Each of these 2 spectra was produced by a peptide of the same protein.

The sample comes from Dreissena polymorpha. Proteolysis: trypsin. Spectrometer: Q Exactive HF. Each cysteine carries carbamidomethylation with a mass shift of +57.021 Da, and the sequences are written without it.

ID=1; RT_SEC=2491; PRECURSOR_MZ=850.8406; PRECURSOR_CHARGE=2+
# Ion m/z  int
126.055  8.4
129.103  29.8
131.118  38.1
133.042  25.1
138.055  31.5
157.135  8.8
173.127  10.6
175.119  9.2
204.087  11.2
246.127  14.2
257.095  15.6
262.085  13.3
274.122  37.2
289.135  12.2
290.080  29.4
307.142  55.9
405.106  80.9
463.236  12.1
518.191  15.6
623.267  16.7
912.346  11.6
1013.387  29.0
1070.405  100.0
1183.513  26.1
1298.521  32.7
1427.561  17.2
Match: ICEDLGTCECGVCK (prob. 99%)
Marked peaks:
307.142  y2
463.236  y4
623.267  y5
912.346  y7
1013.387  y8
1070.405  y9
1298.521  y11
1427.561  y12
274.122  b2
518.191  b4
129.103  y1-H2O
289.135  y2-H2O
246.127  a2
262.085  internal TC
290.080  internal CE
405.106  internal CED
133.042  Imm-C(cam)

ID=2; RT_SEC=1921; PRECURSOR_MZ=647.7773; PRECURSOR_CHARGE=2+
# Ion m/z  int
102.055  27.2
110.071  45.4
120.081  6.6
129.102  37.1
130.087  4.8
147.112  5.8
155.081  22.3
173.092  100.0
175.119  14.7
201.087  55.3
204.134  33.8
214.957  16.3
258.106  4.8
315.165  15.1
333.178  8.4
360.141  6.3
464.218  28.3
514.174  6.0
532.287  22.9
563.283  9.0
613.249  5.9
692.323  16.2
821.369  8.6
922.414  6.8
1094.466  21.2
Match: AEGDTEEVMEGK (prob. 99%)
Marked peaks:
147.112  y1
204.134  y2
333.178  y3
464.218  y4
563.283  y5
692.323  y6
821.369  y7
922.414  y8
1094.466  y10
201.087  b2
258.106  b3
129.102  y1-H2O
130.087  y1-NH3
315.165  y3-H2O
173.092  a2
360.141  internal TEE
102.055  Imm-E

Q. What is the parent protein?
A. Integrin beta (DPMN_058426, A0A9D4HFH2).

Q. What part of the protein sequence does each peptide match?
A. AEGDTEEVMEGK (510-521), ICEDLGTCECGVCK (531-544).

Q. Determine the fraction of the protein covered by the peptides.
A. 3% of the protein: 26 of 795 residues.